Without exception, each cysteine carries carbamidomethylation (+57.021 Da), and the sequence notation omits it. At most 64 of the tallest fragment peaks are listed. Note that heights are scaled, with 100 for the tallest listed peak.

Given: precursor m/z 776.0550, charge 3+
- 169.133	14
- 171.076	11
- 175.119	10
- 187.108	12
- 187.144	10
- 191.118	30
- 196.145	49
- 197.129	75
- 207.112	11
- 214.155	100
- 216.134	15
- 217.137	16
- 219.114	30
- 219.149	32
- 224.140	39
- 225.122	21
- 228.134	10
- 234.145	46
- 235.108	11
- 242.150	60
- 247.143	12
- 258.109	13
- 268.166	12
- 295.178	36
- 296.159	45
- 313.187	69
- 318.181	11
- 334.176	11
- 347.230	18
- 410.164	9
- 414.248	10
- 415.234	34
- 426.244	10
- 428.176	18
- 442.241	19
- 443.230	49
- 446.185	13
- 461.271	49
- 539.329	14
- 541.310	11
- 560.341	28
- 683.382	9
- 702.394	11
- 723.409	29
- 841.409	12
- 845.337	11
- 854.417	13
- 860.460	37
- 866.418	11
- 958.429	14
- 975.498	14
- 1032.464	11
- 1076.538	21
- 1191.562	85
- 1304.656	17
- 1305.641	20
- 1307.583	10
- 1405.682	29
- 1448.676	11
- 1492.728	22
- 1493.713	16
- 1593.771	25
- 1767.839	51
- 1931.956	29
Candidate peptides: {"QLAFVSSTSTIDTDHYVNLSK": "99%"}
Mods: none | Chemical formula: C102H160N26O36 | Precursor error: -2.4 ppm | Matched intensity: 68% | Backbone bonds with an ion: 16 of 20 | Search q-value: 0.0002
Labelled peaks: internal-VS (187.108), internal-AF-CO (191.118), a2 (214.155), y2-H2O (216.134), internal-AF (219.114), internal-FV-CO (219.149), b2-H2O (224.140), b2-NH3 (225.122), internal-NL (228.134), y2 (234.145), b2 (242.150), internal-FV (247.143), b3-H2O (295.178), b3-NH3 (296.159), b3 (313.187), internal-AFV (318.181), internal-FVS (334.176), y3 (347.230), b4-H2O (442.241), b4-NH3 (443.230), y4 (461.271), b5-H2O (541.310), y5 (560.341), y6 (723.409), y7 (860.460), y8 (975.498), y9 (1076.538), y10 (1191.562), y11 (1304.656), y12 (1405.682), b14-H2O (1448.676), y13 (1492.728), y14 (1593.771), y16 (1767.839)

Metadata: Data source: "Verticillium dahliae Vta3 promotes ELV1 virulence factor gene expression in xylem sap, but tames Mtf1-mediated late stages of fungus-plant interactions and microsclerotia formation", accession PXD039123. Source organism: Verticillium dahliae JR2. The sample: strain: JR2; material: mycelium; medium: potato dextrose medium; time: 5 days growth; extract: GFP-Trap pull-down eluate. Protease for the digest: trypsin. What were the spectra measured on? Q Exactive HF. Fragment peaks have been charge-reduced to 1+ wherever their charge could be determined.